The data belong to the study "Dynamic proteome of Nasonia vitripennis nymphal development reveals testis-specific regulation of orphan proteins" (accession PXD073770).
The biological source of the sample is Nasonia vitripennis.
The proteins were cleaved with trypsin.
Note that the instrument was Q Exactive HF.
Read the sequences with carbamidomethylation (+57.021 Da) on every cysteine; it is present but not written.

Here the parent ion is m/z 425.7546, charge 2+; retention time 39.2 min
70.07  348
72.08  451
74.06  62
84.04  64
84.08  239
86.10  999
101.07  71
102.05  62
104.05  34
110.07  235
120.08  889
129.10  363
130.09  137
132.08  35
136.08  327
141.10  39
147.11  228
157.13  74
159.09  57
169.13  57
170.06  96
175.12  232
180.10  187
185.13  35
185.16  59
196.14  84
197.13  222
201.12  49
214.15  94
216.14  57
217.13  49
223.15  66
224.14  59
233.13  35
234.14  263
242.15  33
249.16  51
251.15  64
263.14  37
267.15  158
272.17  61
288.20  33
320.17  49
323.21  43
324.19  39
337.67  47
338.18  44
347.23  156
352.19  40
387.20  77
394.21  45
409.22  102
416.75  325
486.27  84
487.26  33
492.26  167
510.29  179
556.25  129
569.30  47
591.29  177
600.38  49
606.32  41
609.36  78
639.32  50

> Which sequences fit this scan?
QLVYLSK (very high, 99%)

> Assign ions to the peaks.
- immonium V, 72.08
- immonium Q-NH3, 84.04
- immonium K-NH3, 84.08
- immonium L/I, 86.10
- a1, 101.07
- y1-H2O, 129.10
- y1-NH3, 130.09
- immonium Y, 136.08
- y1, 147.11
- LS internal, 201.12
- a2, 214.15
- y2-H2O, 216.14
- b2-H2O, 224.14
- y2, 234.14
- b2, 242.15
- VY internal, 263.14
- b3-H2O, 323.21
- b3-NH3, 324.19
- y3, 347.23
- precursor-H2O^2+, 416.75
- b4-H2O, 486.27
- y4, 510.29
- y5, 609.36

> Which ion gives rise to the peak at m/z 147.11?
The signal at m/z 147.11 is annotated y1: the last residue (K), charge 1+.

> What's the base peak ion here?
m/z 86.10 is identified as immonium L/I, representing the immonium ion of leucine or isoleucine.

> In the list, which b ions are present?
b2.

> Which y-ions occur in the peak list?
y1, y2, y3, y4 and y5.